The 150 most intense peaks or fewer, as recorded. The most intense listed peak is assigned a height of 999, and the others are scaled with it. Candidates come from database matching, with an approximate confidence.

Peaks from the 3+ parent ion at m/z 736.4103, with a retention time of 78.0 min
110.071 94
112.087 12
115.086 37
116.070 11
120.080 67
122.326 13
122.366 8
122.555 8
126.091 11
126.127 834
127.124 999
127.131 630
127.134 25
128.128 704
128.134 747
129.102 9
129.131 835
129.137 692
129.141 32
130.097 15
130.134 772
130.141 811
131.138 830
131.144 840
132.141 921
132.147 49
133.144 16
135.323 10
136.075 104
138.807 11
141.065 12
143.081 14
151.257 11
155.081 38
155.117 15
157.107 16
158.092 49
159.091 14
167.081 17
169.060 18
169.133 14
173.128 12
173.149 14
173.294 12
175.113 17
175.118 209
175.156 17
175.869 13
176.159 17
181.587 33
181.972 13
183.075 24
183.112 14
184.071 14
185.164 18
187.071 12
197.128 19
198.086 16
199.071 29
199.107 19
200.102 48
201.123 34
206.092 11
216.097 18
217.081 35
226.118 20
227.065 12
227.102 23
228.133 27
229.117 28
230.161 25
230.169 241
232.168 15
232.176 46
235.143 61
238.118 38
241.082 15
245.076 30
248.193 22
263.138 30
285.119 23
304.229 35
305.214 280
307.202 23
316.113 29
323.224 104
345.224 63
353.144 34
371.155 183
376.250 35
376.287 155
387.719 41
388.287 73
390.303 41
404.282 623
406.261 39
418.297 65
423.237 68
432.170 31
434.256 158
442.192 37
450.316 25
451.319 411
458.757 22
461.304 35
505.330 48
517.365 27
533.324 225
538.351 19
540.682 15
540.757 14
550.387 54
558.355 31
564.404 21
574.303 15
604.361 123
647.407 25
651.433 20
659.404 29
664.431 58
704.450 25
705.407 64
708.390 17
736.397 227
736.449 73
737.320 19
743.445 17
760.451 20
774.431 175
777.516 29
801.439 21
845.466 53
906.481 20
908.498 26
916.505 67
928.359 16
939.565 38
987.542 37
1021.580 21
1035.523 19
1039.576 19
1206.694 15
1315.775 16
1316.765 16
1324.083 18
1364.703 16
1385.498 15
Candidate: (tmtpro)-VPGTDAAAQAEDLNVK(tmtpro)
Conf.: 0.99
Modified residues: a TMTpro tag on the N-terminus and a TMTpro tag on K16
Theoretical neutral mass: 2206.2091 Da
Precursor mass error: +0.0 ppm
Matched intensity: 75%
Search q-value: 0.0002
Peaks accounted for:
451.319 y1+
550.387 y2+
664.431 y3+
777.516 y4+
1021.580 y6+
404.282 b1+
558.355 b3+
659.404 b4+
774.431 b5+
845.466 b6+
916.505 b7+
987.542 b8+
647.407 y3-NH3+
708.390 y11-H2O++
376.287 a1+
316.113 internal-AED
371.155 internal-PGTD
442.192 internal-PGTDA
305.214 cleaved tag
126.127 reporter
127.124 reporter
127.131 reporter
127.134 reporter
128.128 reporter
128.134 reporter
129.131 reporter
129.137 reporter
129.141 reporter
130.134 reporter
130.141 reporter
131.138 reporter
131.144 reporter
132.141 reporter
132.147 reporter
133.144 reporter

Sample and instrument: The material is from Mus musculus. Conditions of this sample: material: chondrocytes; extract: total protein (unenriched); fraction: 10. The enzyme used for digestion was trypsin. Run on Orbitrap Fusion Lumos.